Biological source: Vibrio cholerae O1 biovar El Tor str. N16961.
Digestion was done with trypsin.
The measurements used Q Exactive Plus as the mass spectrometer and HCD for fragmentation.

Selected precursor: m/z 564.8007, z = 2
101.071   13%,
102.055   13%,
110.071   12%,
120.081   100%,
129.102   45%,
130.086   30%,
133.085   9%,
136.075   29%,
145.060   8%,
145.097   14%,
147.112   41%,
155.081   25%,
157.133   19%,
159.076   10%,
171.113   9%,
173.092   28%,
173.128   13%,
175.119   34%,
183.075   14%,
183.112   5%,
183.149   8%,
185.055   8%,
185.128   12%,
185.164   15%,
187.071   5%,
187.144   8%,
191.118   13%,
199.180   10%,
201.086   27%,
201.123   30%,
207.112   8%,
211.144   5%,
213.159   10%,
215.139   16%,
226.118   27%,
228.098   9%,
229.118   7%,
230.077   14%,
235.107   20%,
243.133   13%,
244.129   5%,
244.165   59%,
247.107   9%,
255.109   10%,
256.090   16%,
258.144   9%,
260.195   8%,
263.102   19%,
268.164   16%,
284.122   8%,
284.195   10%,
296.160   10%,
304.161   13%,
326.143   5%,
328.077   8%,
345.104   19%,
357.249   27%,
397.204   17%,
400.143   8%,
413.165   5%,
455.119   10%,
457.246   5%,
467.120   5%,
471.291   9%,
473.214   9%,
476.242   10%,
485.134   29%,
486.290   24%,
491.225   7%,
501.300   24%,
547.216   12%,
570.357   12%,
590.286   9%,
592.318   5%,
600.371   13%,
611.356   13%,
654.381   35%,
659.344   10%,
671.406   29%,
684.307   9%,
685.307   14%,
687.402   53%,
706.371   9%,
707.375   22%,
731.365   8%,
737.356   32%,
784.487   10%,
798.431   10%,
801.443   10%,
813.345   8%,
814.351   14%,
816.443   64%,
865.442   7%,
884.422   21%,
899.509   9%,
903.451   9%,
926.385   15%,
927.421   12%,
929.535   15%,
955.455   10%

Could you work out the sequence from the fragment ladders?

Given a precursor m/z of 564.8007 and a charge of 2+, the neutral mass equals 1127.587 Da.

Beginning at water plus a proton (19.018), read the y ions from the C-terminus:
y1 147.112: +128.094 = K
y2 260.195: +113.083 = L/I
y3 357.249: +97.054 = P
y4 471.291: +114.042 = N
y5 570.357: +99.066 = V
y6 671.406: +101.049 = T
y7 784.487: +113.081 = L/I
y8 899.509: +115.022 = D
Last y ion to whole peptide (MH+): 229.09 = maybe D + N; order not shown

b ladder (N-terminus first), start = proton (1.007):
b2 230.077: +229.070 = maybe D + N; order not shown
b3 345.104: +115.027 = D

Result: (229.070 Da)DLTVNPLK, incomplete where a mass is shown. L = Leu or Ile.

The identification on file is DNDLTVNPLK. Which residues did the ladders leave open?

DN accounts for the 229.070 gap (calc. 229.070).
Its calculated mass is 1127.582 Da, and the precursor gives 1127.587.

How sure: high
Fragment annotation:
y(1)-H2O 129.102
y(1) 147.112
y(6)-NH3 654.381
y(1)-NH3 130.086
y(6) 671.406
y(3) 357.249
b(3) 345.104
b(2) 230.077
y(5) 570.357
y(7) 784.487
y(8) 899.509
y(4) 471.291
y(2) 260.195
b(3)-NH3 328.077